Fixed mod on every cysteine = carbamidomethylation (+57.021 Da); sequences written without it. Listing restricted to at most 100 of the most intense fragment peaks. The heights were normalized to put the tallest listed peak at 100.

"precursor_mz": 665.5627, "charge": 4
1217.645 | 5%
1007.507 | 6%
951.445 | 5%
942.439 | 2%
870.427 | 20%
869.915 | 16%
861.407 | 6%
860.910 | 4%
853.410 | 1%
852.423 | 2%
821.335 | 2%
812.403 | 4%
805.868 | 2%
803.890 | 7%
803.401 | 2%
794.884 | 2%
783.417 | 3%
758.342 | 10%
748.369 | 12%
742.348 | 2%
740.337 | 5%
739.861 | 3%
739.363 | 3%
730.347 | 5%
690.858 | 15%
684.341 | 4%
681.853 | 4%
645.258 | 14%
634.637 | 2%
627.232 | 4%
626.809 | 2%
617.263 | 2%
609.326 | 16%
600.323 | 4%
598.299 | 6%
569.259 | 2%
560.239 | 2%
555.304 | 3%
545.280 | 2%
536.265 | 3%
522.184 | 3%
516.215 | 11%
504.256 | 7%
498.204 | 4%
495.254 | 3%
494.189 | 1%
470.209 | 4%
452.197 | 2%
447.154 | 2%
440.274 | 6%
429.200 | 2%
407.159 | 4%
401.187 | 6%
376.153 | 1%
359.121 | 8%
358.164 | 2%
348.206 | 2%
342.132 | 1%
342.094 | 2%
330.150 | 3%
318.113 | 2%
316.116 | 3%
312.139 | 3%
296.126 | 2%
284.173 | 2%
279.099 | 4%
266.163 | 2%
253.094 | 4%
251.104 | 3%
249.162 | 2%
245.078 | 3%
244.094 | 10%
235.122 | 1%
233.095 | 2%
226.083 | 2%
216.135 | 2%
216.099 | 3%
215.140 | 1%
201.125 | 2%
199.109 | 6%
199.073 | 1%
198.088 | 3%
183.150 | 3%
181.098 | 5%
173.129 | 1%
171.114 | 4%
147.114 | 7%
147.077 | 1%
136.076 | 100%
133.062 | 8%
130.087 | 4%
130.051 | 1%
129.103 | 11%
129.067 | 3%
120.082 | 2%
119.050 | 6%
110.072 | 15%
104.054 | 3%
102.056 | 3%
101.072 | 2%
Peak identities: y1 147.114, y2 284.173, y3 440.274, y4 555.304, y5 684.341, y6 783.417, y8 1007.507, y8^2 504.256, y10 1217.645, y10^2 609.326, y11^2 690.858, y12^2 748.369, y13^2 812.403, y14^2 869.915, y15^2 951.445, y15^3 634.637, b2 199.109, b3 330.150, b4 401.187, b5 516.215, b6 645.258, b7 758.342, y1-H2O 129.103, y1-NH3 130.087, y2-H2O 266.163, y8-H2O^2 495.254, y10-H2O^2 600.323, y11-H2O^2 681.853, y12-H2O^2 739.363, y12-NH3^2 739.861, y13-H2O^2 803.401, y13-NH3^2 803.890, y14-H2O^2 860.910, y14-NH3^2 861.407, y15-H2O^2 942.439, b2-H2O 181.098, b3-H2O 312.139, b5-H2O 498.204, b7-H2O 740.337, a2 171.114, a6 617.263, a7 730.347, int. N(+0.98)Q-CO 216.099, int. TM 233.095, int. N(+0.98)Q 244.094, int. DE 245.078, int. YN(+0.98)-CO 251.104, int. YN(+0.98) 279.099, int. ADE 316.116, int. MAD 318.113, int. PIH 348.206, int. DEL 358.164, int. N(+0.98)QD 359.121, int. DYP 376.153, int. YN(+0.98)Q 407.159, int. ADEL 429.200, int. MADE 447.154, int. YN(+0.98)QD 522.184, imm. Q 101.072, imm. E 102.056, imm. M 104.054, imm. H 110.072, imm. Y 136.076
Matches:
* PTMADELYN(+0.98)QDYPIHSVEDRHK - highly likely, 95%
Modified residues: deamidation on N9 | Chemical formula: C115H171N31O40S | Monoisotopic mass: 2658.2020 Da | Share of listed intensity explained: 79% | Organism: Homo sapiens | Neutral mass: 2658.222 Da | Stretches of unproven order: P1-T2, P13-I14, H15-S16

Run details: Organism of origin: Homo sapiens. Sample conditions: method: Q Exactive, LC-MS/MS. Cleavage enzyme: trypsin. Fragmentation type: HCD.